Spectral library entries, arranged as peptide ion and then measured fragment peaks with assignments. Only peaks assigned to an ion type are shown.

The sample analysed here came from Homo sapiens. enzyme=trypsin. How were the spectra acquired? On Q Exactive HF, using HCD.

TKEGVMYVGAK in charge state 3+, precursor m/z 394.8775
537.303 Th, 0.26 <y5>
515.281 Th, 0.11 <b5>
374.240 Th, 0.36 <y4>
320.159 Th, 0.09 <int(YVG)>
286.141 Th, 0.19 <int(EGV)>
275.171 Th, 0.54 <y3>
258.145 Th, 0.13 <b5++>
228.134 Th, 0.14 <int(VGA)>
218.150 Th, 0.14 <y2>
201.123 Th, 0.33 <y2-NH3>
200.139 Th, 0.35 <y2-H2O>
147.113 Th, 0.54 <y1>
136.076 Th, 1.00 <immonium Y>
130.087 Th, 0.29 <y1-NH3>
129.102 Th, 0.85 <y1-H2O>
Est. probability: 99%

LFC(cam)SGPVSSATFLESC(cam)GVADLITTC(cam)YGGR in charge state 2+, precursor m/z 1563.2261
2278.043 Th, 0.07 <y21>
2190.997 Th, 0.07 <y20>
2119.979 Th, 0.13 <y19>
2018.909 Th, 0.09 <y18>
1871.867 Th, 0.23 <y17>
1758.785 Th, 0.23 <y16>
1629.739 Th, 0.38 <y15>
1542.713 Th, 0.18 <y14>
1382.681 Th, 0.30 <y13>
1325.637 Th, 0.06 <y12>
1236.563 Th, 0.04 <b12-H2O>
1226.584 Th, 0.42 <y11>
1155.548 Th, 0.26 <y10>
1040.520 Th, 0.65 <y9>
927.431 Th, 0.36 <y8>
848.387 Th, 0.04 <b8>
814.352 Th, 1.00 <y7>
796.333 Th, 0.04 <y7-H2O>
761.362 Th, 0.07 <b7>
733.369 Th, 0.05 <a7>
713.304 Th, 0.34 <y6>
612.254 Th, 0.33 <y5>
595.225 Th, 0.05 <y5-NH3>
565.245 Th, 0.04 <b5>
452.225 Th, 0.21 <y4>
442.230 Th, 0.05 <int(PVSSA)>
435.199 Th, 0.04 <y4-NH3>
421.192 Th, 0.11 <b3>
341.182 Th, 0.10 <int(SGPV)>
305.091 Th, 0.06 <int(C(cam)SG)>
289.161 Th, 0.24 <y3>
284.160 Th, 0.10 <int(PVS)>
266.150 Th, 0.05 <int(PVS-H2O)>
261.160 Th, 0.11 <b2>
254.149 Th, 0.06 <int(GPV)>
233.165 Th, 0.10 <a2>
232.140 Th, 0.06 <y2>
197.129 Th, 0.05 <int(PV)>
175.118 Th, 0.10 <y1>
169.134 Th, 0.17 <int(PV-CO)>
133.043 Th, 0.13 <immonium C(cam)>
120.081 Th, 0.08 <immonium F>
Est. probability: 99%